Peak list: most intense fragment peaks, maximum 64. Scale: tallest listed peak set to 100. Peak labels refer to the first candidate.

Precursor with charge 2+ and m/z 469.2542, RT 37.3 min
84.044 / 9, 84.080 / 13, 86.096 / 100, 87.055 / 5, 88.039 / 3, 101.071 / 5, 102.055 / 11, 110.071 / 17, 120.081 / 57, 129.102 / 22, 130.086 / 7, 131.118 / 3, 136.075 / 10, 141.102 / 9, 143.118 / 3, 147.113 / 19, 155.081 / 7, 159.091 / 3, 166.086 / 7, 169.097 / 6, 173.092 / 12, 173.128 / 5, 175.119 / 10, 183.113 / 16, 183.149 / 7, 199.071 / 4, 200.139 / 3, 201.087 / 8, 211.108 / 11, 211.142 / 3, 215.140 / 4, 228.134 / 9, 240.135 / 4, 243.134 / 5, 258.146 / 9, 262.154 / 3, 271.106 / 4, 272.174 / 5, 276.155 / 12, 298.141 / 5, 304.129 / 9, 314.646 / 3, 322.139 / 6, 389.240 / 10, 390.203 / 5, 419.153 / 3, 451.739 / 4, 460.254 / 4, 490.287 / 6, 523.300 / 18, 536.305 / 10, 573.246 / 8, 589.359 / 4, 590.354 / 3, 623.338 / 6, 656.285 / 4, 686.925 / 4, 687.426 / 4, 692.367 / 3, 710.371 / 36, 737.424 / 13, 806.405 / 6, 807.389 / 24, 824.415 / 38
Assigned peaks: 147.11 is y1 | 276.16 is y2 | 389.24 is y3 | 536.31 is y4 | 623.34 is y5 | 710.37 is y6 | 824.42 is y7 | 228.13 is b2 | 129.10 is y1-H2O | 130.09 is y1-NH3 | 258.15 is y2-H2O | 692.37 is y6-H2O | 806.41 is y7-H2O | 807.39 is y7-NH3 | 211.11 is b2-NH3 | 298.14 is b3-NH3 | 200.14 is a2 | 215.14 is int. LE-CO | 243.13 is int. LE | 304.13 is int. SSF-H2O | 322.14 is int. SSF | 390.20 is int. FLE | 84.04 is immonium E-H2O | 84.08 is immonium K-NH3 | 86.10 is immonium L/I | 87.06 is immonium N | 102.06 is immonium E | 120.08 is immonium F
Best hit: LNSSFLEK 0.99
Mods: none | Matched intensity: 66% | Cleavages seen: 7 of 7 | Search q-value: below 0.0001 | Neutral mass: 936.494 Da | Order taken from the database: none

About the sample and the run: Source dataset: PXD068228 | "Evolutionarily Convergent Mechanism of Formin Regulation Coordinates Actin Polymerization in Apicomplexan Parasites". The sample under study is from Toxoplasma gondii ME49. Recorded for this sample: strain: ME49; extract: in-gel tryptic digest. The digestion used trypsin. The mass spectrometer was Orbitrap Eclipse.